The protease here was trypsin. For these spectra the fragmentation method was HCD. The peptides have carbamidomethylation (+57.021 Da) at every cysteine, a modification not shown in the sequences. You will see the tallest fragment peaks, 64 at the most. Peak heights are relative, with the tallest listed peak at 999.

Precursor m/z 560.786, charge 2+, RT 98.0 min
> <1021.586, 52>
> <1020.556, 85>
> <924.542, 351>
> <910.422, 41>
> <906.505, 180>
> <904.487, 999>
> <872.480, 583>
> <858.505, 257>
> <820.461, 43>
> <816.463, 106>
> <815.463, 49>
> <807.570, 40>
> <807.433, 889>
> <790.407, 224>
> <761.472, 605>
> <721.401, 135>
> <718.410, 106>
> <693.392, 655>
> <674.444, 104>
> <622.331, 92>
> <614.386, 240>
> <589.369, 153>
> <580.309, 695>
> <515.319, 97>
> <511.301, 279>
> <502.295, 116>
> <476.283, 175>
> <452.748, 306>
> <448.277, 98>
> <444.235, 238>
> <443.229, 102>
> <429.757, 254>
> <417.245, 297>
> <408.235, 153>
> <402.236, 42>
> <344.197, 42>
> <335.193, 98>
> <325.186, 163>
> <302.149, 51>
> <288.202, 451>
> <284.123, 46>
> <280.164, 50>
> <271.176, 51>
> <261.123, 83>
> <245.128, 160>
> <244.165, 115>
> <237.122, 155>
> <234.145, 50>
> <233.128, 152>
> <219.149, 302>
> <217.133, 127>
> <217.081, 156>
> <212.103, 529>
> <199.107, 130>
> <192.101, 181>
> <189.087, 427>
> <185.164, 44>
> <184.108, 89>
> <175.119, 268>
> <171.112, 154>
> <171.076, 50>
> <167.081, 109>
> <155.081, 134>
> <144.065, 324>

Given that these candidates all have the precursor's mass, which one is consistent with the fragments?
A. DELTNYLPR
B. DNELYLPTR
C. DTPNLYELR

C, which is DTPNLYELR.

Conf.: near certain
Fragment assignments: 171.11: internal TP-CO, 175.12: y(1), 184.11: internal PN-CO, 189.09: a(2), 199.11: internal TP, 212.10: internal PN, 217.08: b(2), 271.18: y(2)-NH3, 288.20: y(2), 325.19: internal PNL, 417.25: y(3), 444.24: y(7)-NH3++, 452.75: y(7)++, 580.31: y(4), 693.39: y(5), 790.41: y(6)-NH3, 807.43: y(6), 904.49: y(7)